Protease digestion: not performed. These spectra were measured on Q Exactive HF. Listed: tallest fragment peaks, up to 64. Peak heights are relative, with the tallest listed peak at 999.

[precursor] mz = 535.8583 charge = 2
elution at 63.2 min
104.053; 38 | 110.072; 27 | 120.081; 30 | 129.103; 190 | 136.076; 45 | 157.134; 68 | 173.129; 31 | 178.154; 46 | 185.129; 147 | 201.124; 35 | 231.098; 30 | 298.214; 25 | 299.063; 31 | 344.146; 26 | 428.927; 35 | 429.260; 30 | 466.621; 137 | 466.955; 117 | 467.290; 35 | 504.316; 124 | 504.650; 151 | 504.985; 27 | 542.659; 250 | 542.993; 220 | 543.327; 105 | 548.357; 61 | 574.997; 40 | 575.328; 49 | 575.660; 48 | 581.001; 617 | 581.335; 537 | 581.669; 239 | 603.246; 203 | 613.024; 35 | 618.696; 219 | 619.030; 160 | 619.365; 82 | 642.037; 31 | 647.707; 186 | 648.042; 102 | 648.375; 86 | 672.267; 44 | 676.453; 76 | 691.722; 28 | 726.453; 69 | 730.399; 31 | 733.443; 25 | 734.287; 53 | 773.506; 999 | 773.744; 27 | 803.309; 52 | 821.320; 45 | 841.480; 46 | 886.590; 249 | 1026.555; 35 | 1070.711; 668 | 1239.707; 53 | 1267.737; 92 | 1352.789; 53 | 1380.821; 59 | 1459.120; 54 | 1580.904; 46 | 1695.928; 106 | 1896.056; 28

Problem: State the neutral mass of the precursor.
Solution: By the relation M = (m/z − 1.00728) × 2, M is 1069.702 Da.

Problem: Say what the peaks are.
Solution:
548.357	y4+
676.453	y5+ +K
773.506	y6+ +P
886.590	y7+ +L
185.129	b2+ +AL
298.214	b3+ +L
157.134	a2+
1070.711	parent+
120.081	imm F

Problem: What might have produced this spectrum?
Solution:
#1 ALLPKFLLR: 0.95

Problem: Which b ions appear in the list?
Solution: b2 and b3.

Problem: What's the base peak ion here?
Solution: For m/z 773.506, the assignment is y6+: the last 6 residues (PKFLLR), charge 1+.

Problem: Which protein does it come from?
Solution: Vacuolar protein sorting-associated protein 26C (VPS26C, O14972), residues 171 to 179.

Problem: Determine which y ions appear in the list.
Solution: y4, y5, y6 and y7.